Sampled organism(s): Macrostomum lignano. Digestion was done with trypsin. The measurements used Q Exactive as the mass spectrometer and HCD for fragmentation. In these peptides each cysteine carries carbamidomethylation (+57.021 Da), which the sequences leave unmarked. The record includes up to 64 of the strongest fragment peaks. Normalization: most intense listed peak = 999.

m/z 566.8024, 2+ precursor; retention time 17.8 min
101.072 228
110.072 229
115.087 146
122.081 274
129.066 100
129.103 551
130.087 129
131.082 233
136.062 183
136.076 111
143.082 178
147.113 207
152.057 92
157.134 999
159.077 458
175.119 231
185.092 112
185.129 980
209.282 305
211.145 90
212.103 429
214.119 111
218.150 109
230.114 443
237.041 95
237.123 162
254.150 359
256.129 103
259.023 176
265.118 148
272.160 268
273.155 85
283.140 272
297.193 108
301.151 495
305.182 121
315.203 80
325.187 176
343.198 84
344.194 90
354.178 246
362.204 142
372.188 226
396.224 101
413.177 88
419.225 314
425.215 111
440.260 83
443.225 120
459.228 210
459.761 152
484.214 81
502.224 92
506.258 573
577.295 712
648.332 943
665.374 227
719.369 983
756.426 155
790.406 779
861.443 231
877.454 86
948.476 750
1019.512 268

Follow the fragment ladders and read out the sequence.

The precursor, m/z 566.8024 with charge state 2+, has neutral mass 1131.590 Da.

From the C-terminus, the y series, with water plus one proton (19.018) as its origin:
y1 147.113: +128.095 = K
y2 218.150: +71.037 = A
y3 305.182: +87.032 = S
y4 362.204: +57.022 = G
y5 419.225: +57.021 = G
y6 506.258: +87.033 = S
y7 577.295: +71.037 = A
y8 648.332: +71.037 = A
y9 719.369: +71.037 = A
y10 790.406: +71.037 = A
y11 861.443: +71.037 = A
y12 948.476: +87.033 = S
y13 1019.512: +71.036 = A
From the last y ion up to MH+: 113.09 = L/I

b series, read from the N-terminus, starting from a proton (1.007):
b2 185.129: +184.122 = a gap (could be A + L/I, in either order)
b3 272.160: +87.031 = S
b4 343.198: +71.038 = A

Peptide match IASAAAAASGGSAK; calc. mass 1131.588 Da. The mass differences alone cannot distinguish L from I.

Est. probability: 99%
Marked peaks: [(115.087, "int(AA-CO)"), (129.103, "y1-H2O+"), (130.087, "y1-NH3+"), (131.082, "int(AS-CO)"), (143.082, "int(AA)"), (147.113, "y1+"), (157.134, "a2+"), (159.077, "int(AS)"), (185.129, "b2+"), (212.103, "int(ASA-H2O)"), (214.119, "int(AAA)"), (218.150, "y2+"), (230.114, "int(ASA)"), (254.150, "b3-H2O+"), (272.160, "b3+"), (301.151, "int(ASAA)"), (305.182, "y3+"), (315.203, "a4+"), (325.187, "b4-H2O+"), (343.198, "b4+"), (344.194, "y4-H2O+"), (362.204, "y4+"), (396.224, "b5-H2O+"), (419.225, "y5+"), (506.258, "y6+"), (577.295, "y7+"), (648.332, "y8+"), (719.369, "y9+"), (790.406, "y10+"), (861.443, "y11+"), (948.476, "y12+"), (1019.512, "y13+")]